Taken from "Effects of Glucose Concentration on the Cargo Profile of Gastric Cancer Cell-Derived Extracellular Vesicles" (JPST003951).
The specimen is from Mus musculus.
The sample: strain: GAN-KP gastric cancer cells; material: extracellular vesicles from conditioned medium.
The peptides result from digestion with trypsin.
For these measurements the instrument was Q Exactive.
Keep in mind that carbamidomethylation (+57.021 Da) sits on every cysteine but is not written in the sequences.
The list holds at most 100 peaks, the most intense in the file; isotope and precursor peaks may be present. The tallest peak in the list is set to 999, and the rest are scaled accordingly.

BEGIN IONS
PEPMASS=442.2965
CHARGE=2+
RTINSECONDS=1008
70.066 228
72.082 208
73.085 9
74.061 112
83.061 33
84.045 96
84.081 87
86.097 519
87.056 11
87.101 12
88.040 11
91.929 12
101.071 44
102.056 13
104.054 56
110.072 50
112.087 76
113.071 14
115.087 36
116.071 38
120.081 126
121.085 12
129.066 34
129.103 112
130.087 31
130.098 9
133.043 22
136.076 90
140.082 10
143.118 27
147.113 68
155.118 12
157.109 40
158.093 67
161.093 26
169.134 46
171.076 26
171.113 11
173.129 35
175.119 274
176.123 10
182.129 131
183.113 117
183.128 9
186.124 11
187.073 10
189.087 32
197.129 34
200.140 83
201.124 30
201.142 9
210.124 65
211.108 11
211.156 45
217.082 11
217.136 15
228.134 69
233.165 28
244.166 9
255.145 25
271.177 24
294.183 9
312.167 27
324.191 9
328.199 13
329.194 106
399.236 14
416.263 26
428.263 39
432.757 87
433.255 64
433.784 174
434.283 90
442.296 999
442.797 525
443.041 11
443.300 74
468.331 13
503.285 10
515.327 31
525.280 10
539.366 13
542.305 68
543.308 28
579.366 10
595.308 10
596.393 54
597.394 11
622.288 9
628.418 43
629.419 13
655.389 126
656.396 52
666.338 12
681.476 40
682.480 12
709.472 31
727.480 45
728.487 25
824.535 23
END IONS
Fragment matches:
- imm(V), 72.082
- imm(V) isotope, 73.085
- imm(L/I), 86.097
- imm(L/I) isotope, 87.101
- imm(R-17), 112.087
- y(1)-18, 157.109
- y(1)-17, 158.093
- y(1), 175.119
- y(1) isotope, 176.123
- internal VAG, 228.134
- y(2)-17, 271.177
- y(3)-17, 328.199
- y(4)-17, 399.236
- y(4), 416.263
- precursor-17^2+, 433.784
- precursor-17^2+ isotope, 434.283
- precursor^2+, 442.296
- precursor^2+ isotope, 442.797
- precursor^2+ 2nd isotope, 443.300
- b(4), 468.331
- y(5), 515.327
- b(5), 539.366
- b(6)-17, 579.366
- b(6), 596.393
- b(6) isotope, 597.394
- y(6), 628.418
- y(6) isotope, 629.419
- a(7), 681.476
- a(7) isotope, 682.480
- b(7), 709.472
- y(7), 727.480
- y(7) isotope, 728.487
Proposed peptide: RVLVAGLR
Reliability: 99%
Modifications: none; Formula: C39H74N14O9; Calculated mass: 882.5763 Da; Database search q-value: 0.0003; Protein match: LOC72520 protein (LOC72520, Q811J2); Taxon: Mus musculus; Order not shown by the fragments: none